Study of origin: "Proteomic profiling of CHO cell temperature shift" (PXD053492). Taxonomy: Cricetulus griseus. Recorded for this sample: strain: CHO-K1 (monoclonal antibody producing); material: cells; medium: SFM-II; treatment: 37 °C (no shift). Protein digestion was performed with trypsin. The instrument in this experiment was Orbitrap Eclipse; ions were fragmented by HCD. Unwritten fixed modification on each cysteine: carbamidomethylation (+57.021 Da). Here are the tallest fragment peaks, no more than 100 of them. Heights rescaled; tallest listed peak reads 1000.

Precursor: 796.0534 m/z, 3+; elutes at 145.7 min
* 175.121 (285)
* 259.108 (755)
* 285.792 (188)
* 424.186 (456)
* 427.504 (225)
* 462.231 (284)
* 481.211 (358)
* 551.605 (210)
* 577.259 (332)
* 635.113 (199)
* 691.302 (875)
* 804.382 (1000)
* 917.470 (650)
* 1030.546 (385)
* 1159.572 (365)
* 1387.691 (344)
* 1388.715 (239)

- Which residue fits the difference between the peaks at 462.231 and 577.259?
  The interval measures 115.028 and matches aspartate (D), residue mass 115.027.

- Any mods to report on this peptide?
  Yes, the peptide carries acetylation on the N-terminus.

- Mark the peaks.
  y(1) +R = 175.12, y(4) +AES = 462.23, y(5) +D = 577.26, y(6) +N = 691.30, y(7) +L = 804.38, y(8) +L = 917.47, y(9) +I = 1030.55, y(12) +EVE = 1387.69, b(3) +[Acetyl]-SFF = 424.19, b(4) +G = 481.21, b(2)-H2O = 259.11

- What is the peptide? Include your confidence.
  [Acetyl]-SFFGFGQSVEVEILLNDAESR
Estimated confidence: very strong

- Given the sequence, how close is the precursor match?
  Computed m/z 796.0569, giving -4.4 ppm error.

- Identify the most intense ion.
  m/z 804.382 is identified as y(7), representing the last 7 residues (LNDAESR), charge 1+.

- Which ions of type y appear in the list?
  y1, y4, y5, y6, y7, y8, y9 and y12.